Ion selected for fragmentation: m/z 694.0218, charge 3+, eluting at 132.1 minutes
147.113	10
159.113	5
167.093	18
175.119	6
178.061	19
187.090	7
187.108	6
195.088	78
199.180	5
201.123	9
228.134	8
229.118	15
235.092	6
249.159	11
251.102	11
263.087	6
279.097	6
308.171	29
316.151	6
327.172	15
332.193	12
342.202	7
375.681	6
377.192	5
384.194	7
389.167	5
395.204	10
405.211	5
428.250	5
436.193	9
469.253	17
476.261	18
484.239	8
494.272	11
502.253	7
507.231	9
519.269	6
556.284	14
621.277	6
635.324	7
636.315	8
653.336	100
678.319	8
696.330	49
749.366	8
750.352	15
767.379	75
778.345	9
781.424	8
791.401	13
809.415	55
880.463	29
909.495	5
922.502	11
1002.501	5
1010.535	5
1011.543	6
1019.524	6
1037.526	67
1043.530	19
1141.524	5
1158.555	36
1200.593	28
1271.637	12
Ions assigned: y6+ (653.336); b2+ (195.088); y7+ (767.379); b10+ (1037.526); b8+ (809.415); b7+ (696.330); y10+ (1158.555); y8+ (880.463); b3+ (308.171); b11+ (1200.593); y9+ (1043.530); b5-H2O+ (476.261); a2+ (167.093); y4+ (469.253); y6++ (327.172); y7-NH3+ (750.352); int. DL (229.118); y5+ (556.284); b8-H2O+ (791.401); y11+ (1271.637); y3+ (332.193); b5+ (494.272); b9+ (922.502); int. DY-CO (251.102); b4+ (395.204); y1+ (147.113); y2-NH3+ (201.123); int. NPSH (436.193); int. PSHNA (507.231); a8+ (781.424); int. IN (228.134); y7-H2O+ (749.366); b7-H2O+ (678.319); int. DLL (342.202); y6-H2O+ (635.324); y7++ (384.194); int. DY (279.097); b10++ (519.269); int. SDL (316.151); b10-H2O+ (1019.524); y7-NH3++ (375.681); int. SV (187.108); b4-H2O+ (377.192); int. SV-CO (159.113); y10-NH3+ (1141.524); int. SVSD (389.167); b8++ (405.211)
Candidate: GHLSVSDLLDYINPSHNAK 99%
Chemical formula: C91H142N26O30 | Theoretical neutral mass: 2079.0385 Da | Mass error: +2.4 ppm | Intensity explained: 88% | Cleavages seen: 15 of 18 | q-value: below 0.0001 | Observed mass: 2079.044 Da

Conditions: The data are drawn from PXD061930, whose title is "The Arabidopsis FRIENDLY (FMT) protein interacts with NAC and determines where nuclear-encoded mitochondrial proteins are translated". organism=Arabidopsis thaliana. Sample details: material: seedlings; time: 8 days growth, 6 h biotin labelling; medium: liquid medium; extract: streptavidin-purified biotinylated proteins, on-bead trypsin digest. The proteins underwent trypsin digestion. Spectra from Q Exactive Plus.